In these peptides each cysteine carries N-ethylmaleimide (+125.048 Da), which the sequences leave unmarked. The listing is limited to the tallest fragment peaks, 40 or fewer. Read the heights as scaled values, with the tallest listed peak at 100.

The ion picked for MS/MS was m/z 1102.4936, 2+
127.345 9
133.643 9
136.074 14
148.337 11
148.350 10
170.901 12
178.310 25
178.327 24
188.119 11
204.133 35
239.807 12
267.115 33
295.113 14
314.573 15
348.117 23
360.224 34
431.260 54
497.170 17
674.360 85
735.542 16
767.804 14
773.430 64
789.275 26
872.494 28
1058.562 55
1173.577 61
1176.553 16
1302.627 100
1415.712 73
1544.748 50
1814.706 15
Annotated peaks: 136.074 (imm(Y)) | 204.133 (y2) | 267.115 (a2) | 295.113 (b2) | 360.224 (y4) | 431.260 (y5) | 497.170 (b4) | 674.360 (y7) | 773.430 (y8) | 789.275 (b6) | 872.494 (y9) | 1058.562 (y11) | 1173.577 (y12) | 1302.627 (y13) | 1415.712 (y14) | 1544.748 (y15)
Best candidate: MYDSYEIEDGEVVGWAGVGK (confidence 0.99)
Formula: C98H142N22O34S | Theoretical neutral mass: 2202.9780 Da | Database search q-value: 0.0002 | From protein: Thiazole biosynthetic enzyme (FGENESH: predicted gene_9.38, A0A0K3CNT2) | Organism: Rhodotorula toruloides | Residues whose order the peaks leave open: M1-Y2, D3-S4, G10-E11, G14-W15, G17-V18, G19-K20

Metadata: Species in the dataset: Yarrowia lipolytica and Rhodotorula toruloides. Digest: trypsin. Precursor fragmentation: HCD.